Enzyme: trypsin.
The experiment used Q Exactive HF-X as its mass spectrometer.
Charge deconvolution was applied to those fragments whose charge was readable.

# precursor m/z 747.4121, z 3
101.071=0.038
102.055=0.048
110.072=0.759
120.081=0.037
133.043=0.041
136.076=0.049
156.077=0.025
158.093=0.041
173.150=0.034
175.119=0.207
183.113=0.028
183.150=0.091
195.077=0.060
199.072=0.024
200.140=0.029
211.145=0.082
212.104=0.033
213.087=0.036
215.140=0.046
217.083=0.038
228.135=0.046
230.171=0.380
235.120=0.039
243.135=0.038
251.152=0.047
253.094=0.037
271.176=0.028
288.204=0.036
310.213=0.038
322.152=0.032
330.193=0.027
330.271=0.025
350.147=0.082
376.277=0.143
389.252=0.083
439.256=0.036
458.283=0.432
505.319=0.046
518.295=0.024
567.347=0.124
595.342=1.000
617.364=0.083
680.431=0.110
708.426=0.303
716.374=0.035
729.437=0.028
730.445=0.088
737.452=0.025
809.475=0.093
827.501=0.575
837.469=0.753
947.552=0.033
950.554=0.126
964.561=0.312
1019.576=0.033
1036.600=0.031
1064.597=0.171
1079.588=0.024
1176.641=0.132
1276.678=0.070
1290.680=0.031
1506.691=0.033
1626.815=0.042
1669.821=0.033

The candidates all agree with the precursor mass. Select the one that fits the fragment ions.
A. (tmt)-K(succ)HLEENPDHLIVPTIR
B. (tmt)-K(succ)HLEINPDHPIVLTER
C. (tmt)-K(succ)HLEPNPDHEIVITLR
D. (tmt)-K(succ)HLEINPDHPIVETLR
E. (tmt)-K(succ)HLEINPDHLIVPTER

D, namely (tmt)-K(succ)HLEINPDHPIVETLR. The counts of b and y ions that match are 7 for A, 16 for B, 7 for C, 18 for D and 13 for E.

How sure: strong, 90%
Peak labels:
b2	595.342
immonium H	110.072
b4	837.469
y7	827.501
b1	458.283
intact tag	230.171
y8	964.561
b3	708.426
y1	175.119
b6	1064.597
y10	1176.641
b5	950.554
a2	567.347
a3	680.431
a4	809.475
int. PI-CO	183.150
y6	730.445
y5	617.364
y3	389.252
int. PI	211.145
int. PDH	350.147
b8	1276.678
immonium E	102.055
int. HL	251.152
int. TL	215.140
int. IN	228.135
y1-NH3	158.093
int. HP	235.120
int. PIV	310.213
int. LE	243.135
int. DH	253.094
int. PD	213.087
y2	288.204
int. PIVE	439.256
int. NP	212.104
y11	1290.680
a6	1036.600
int. IN-CO	200.140
y2-NH3	271.176
y4	518.295
y9	1079.588